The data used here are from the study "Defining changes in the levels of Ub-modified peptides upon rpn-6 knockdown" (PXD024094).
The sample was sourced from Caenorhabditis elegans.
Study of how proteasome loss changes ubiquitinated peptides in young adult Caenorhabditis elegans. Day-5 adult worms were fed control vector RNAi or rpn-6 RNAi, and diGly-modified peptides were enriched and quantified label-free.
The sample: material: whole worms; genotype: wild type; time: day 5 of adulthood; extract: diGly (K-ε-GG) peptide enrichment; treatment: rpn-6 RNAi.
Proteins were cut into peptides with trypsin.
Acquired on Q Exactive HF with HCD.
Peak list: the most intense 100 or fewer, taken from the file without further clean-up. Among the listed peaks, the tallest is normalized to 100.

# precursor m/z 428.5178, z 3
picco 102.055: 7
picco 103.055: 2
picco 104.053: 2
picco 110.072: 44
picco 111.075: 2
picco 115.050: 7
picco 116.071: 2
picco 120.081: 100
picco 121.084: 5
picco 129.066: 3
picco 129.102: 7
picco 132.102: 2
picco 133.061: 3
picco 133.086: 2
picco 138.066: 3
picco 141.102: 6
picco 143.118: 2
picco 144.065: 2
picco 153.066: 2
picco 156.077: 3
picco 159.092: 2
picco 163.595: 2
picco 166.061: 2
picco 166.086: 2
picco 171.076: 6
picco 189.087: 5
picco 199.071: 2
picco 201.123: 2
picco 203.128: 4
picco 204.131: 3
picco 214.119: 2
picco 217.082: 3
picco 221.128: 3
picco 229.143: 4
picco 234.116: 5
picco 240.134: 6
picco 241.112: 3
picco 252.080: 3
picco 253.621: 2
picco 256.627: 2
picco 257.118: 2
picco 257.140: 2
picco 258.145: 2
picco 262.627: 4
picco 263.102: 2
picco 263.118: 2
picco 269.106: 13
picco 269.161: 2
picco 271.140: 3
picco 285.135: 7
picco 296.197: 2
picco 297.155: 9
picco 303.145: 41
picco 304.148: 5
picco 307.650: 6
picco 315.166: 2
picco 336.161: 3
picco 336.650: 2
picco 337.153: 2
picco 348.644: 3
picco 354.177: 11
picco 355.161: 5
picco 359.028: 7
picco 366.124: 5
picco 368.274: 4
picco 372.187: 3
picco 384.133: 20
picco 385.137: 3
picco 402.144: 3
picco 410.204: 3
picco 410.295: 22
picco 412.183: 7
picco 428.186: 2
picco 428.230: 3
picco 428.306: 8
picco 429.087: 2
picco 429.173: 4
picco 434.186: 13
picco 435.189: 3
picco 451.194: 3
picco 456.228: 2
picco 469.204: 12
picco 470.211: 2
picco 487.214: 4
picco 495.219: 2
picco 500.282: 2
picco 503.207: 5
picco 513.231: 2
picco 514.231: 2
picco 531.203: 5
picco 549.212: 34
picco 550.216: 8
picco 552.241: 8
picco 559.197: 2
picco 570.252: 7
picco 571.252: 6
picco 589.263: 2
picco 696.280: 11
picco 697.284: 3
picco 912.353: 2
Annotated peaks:
mz,ion
166.086,y1 +F
303.145,y2 +H
434.186,y3 +M
549.212,y4 +D
696.280,y5 +F
348.644,y5++
912.353,y7 +DT
372.187,b2 +EK[+114.0429]
487.214,b3 +D
285.135,y2-H2O
531.203,y4-H2O
354.177,b2-H2O
355.161,b2-NH3
469.204,b3-H2O
570.252,b4-H2O
102.055,a1
189.087,int(DT-CO)
199.071,int(DT-H2O)
217.082,int(DT)
241.112,int(MH-CO)
263.102,int(FD)
269.106,int(MH)
384.133,int(DMH)
104.053,immonium M
110.072,immonium H
120.081,immonium F
111.075,immonium H M+1
121.084,immonium F M+1
304.148,y2 M+1
385.137,int(DMH) M+1
435.189,y3 M+1
470.211,b3-H2O M+1
550.216,y4 M+1
697.284,y5 M+1
Peptide matches:
#1 EK[+114.0429]DTFDMHF - 0.99
Chemical formula: C56H78N14O19S | Bonds covered: 7 of 8 | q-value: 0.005 | Organism: Caenorhabditis elegans | Observed mass: 1282.532 Da | Peptide ends: one end was not made by the enzyme | Order taken from the database: E1-K2